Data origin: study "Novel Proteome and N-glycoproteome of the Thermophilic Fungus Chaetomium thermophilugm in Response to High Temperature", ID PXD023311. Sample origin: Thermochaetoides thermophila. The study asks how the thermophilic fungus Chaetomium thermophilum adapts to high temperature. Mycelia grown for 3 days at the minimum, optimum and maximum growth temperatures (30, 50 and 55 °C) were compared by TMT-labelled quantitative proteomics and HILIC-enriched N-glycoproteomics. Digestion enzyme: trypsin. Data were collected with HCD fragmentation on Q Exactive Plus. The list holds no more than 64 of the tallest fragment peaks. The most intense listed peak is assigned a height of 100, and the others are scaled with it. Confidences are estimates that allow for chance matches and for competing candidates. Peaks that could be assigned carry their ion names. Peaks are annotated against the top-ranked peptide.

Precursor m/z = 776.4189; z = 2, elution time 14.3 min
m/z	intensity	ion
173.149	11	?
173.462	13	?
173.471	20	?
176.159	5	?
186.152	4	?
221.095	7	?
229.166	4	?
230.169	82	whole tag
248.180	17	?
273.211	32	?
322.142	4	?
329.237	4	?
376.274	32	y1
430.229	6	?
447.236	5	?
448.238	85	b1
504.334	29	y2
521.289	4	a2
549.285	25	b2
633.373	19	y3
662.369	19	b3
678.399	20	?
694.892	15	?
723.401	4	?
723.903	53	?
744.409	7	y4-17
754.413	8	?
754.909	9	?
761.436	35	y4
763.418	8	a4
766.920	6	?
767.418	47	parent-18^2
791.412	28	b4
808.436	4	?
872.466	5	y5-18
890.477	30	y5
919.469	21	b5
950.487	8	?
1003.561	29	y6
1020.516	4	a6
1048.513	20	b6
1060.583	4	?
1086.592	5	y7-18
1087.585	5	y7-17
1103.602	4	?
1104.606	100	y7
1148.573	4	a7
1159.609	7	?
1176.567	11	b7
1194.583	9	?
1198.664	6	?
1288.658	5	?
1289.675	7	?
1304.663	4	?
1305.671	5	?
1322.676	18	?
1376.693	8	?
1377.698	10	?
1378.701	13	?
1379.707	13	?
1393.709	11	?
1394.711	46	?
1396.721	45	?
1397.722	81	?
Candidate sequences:
* (tmt)-W(diox)TLEQEQK(tmt) - very likely
Mods: a TMT 6/10/11-plex tag on the N-terminus, dioxidation on W1 and a TMT 6/10/11-plex tag on K8 | Molecular formula: C63[13C]8H112N14[15N]2O22 | Cleavages seen: 7 of 7 | From protein: Sterol-4-alpha-carboxylate 3-dehydrogenase ERG26, decarboxylating (CTHT_0009530, G0S0C5) | Protein positions: 361-368 | Precursor neutral mass: 1550.823 Da | Order taken from the database: none